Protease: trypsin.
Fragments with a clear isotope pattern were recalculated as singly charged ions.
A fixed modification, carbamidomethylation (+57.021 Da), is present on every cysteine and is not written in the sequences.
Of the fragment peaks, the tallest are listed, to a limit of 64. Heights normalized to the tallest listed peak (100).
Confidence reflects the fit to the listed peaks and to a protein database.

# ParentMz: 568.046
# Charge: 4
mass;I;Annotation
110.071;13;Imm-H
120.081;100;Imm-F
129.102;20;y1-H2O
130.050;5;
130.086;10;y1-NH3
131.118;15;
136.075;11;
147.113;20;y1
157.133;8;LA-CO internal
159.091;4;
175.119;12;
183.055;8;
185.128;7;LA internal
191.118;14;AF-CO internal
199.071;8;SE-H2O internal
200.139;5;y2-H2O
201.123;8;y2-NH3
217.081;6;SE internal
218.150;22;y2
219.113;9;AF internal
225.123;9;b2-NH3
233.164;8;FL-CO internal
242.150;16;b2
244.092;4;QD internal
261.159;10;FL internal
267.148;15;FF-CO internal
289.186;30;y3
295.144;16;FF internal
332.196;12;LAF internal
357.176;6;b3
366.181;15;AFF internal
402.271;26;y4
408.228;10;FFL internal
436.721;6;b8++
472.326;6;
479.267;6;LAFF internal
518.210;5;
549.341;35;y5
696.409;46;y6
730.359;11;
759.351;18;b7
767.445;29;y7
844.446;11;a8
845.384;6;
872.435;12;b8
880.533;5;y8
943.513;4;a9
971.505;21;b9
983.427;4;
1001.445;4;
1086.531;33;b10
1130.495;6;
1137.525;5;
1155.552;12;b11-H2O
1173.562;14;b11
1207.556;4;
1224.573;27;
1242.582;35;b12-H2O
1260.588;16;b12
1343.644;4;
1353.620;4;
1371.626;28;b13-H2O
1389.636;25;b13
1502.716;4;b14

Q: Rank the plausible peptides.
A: LQDGAHHIVDSSELAFFLAAK
Conf.: firm, 99%

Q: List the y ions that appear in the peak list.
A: y1, y2, y3, y4, y5, y6, y7 and y8.

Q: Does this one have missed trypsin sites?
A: It has none.

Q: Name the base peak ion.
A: mz=120.081; ion=Imm-F; description=the immonium ion of phenylalanine

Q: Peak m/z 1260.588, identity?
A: m/z 1260.588 is assigned as b12, that is, the first 12 residues (LQDGAHHIVDSS), charge 1+.